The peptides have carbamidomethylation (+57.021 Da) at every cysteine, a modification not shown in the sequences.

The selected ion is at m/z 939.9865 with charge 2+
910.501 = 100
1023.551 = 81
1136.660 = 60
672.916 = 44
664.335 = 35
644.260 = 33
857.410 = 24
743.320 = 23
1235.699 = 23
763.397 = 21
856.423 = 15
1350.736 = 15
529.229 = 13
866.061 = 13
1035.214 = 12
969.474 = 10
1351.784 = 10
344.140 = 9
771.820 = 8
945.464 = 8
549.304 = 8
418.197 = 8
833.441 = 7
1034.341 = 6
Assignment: DVEGQDVLLFVDNIFR
Confidence: 99%
Mods: none; Monoisotopic mass: 1877.9523 Da; Error: +3.3 ppm; Share of listed intensity explained: 57%; Bonds covered: 9 of 15; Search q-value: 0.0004; Measured neutral mass: 1877.958 Da
Ions assigned:
344.140	b_3
529.229	b_5
549.304	y_4
644.260	b_6
664.335	y_5
743.320	b_7
763.397	y_6
969.474	b_9
1023.551	y_8
1136.660	y_9
1235.699	y_10
1350.736	y_11

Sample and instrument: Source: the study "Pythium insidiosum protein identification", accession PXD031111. The sample under study is from Pythium sp. PV So7. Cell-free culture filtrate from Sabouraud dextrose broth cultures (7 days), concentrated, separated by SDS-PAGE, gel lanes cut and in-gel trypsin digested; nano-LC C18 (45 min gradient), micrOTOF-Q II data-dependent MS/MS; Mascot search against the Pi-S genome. The sample: strain: Pi-S; material: cell-free culture filtrate; medium: Sabouraud dextrose broth; time: 7 days; treatment: 37 °C (body temperature). The proteins had been digested by trypsin. MS used: Bruker Daltonics micrOTOF series.